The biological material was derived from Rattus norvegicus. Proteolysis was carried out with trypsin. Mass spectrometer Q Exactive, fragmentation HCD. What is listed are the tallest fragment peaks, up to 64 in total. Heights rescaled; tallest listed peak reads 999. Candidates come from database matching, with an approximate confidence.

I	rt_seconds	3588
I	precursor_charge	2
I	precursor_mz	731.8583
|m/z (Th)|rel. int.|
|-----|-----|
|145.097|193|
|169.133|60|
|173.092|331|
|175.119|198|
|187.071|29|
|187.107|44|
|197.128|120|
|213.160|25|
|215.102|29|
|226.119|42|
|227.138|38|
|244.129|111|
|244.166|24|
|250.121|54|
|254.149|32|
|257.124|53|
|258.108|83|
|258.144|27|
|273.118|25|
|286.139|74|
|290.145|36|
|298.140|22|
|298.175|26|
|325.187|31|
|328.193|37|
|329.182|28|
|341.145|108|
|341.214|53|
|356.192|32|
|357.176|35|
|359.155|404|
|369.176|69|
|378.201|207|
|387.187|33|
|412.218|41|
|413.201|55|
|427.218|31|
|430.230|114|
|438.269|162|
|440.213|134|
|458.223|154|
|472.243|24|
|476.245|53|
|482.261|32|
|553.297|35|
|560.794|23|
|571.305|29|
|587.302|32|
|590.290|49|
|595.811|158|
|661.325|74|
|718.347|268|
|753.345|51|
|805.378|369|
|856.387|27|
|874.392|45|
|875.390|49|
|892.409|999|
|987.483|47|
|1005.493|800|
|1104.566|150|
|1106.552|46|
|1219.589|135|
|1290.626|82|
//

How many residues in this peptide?
Number of residues: 15.

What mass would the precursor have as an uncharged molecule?
1461.702 Da [(m/z − 1.00728) × 2].

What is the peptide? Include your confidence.
TAADVLSSGANSVDR [99%]

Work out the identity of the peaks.
y9 = 892.409, y10 = 1005.493, b4 = 359.155, y8 = 805.378, b2 = 173.092, y7 = 718.347, y1 = 175.119, a2 = 145.097, b5 = 458.223, y11 = 1104.566, y12 = 1219.589, b5-H2O = 440.213, a5 = 430.230, b3 = 244.129, b4-H2O = 341.145, AAD internal = 258.108, y13 = 1290.626, y6 = 661.325, ADV internal = 286.139, y4 = 476.245, y5 = 590.290, y9-NH3 = 875.390, y9-H2O = 874.392, SV internal = 187.107, b3-H2O = 226.119, y2 = 290.145, b6-H2O = 553.297, AADV internal = 357.176, b6 = 571.305, DV internal = 215.102, AD internal = 187.071, VL internal = 213.160, y2-NH3 = 273.118

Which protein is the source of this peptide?
ubiquitinyl hydrolase 1 (Otud4, A0ABK0LA32), residues 993 to 1007.